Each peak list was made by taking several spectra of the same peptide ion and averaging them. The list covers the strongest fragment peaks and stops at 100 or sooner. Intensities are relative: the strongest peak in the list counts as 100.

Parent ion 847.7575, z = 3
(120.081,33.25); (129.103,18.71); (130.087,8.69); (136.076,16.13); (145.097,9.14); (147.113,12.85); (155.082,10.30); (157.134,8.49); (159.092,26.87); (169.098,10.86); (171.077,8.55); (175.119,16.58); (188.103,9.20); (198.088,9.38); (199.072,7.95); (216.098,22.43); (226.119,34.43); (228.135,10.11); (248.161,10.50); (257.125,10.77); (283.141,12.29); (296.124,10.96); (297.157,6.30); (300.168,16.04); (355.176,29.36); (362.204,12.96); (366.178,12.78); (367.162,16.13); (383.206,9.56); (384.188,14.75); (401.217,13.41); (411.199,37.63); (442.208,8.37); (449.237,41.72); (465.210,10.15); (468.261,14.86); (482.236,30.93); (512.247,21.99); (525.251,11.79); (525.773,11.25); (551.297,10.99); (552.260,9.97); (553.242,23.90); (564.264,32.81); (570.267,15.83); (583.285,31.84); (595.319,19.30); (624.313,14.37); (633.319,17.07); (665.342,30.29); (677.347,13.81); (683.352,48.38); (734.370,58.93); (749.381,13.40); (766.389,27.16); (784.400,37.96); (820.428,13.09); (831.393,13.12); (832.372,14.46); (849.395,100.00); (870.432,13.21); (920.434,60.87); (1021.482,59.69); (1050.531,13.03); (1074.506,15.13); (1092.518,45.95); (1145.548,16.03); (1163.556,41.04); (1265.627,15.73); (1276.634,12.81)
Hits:
- QSPAWLTPQGQALAATAN(+0.98)GIDSNTK	0.99
Mods: deamidation on N18
Molecular formula: C109H173N31O39
Stretches of unproven order: Q1-S2, P3-A4, P8-A12
Peak annotations: 129.103 = y1-H2O; 130.087 = y1-NH3; 147.113 = y1; 159.092 = W immonium; 169.098 = internal PA; 188.103 = a2; 198.088 = b2-H2O; 199.072 = b2-NH3; 216.098 = b2; 226.119 = internal PQ; 248.161 = y2; 257.125 = internal GQA; 283.141 = internal PQG; 296.124 = b3-NH3; 300.168 = internal WL; 355.176 = internal PAW; 362.204 = y3; 366.178 = b4-H2O; 367.162 = b4-NH3; 383.206 = internal WLT-H2O; 384.188 = b4; 401.217 = internal WLT; 411.199 = internal PQGQ; 442.208 = internal SPAW; 449.237 = y4; 468.261 = internal PAWL; 482.236 = internal PQGQA; 552.260 = b5-H2O; 553.242 = b5-NH3; 564.264 = y5; 570.267 = b5; 595.319 = internal PQGQAL; 665.342 = b6-H2O; 677.347 = y6; 683.352 = b6; 734.370 = y7; 766.389 = b7-H2O; 784.400 = b7; 831.393 = y8-H2O; 832.372 = y8-NH3; 849.395 = y8; 870.432 = y18-H2O²⁺; 920.434 = y9; 1021.482 = y10; 1074.506 = y11-H2O; 1092.518 = y11; 1145.548 = y12-H2O; 1163.556 = y12; 1265.627 = b12; 1276.634 = y13

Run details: Biological source: Escherichia coli. Note that fragmentation was by HCD.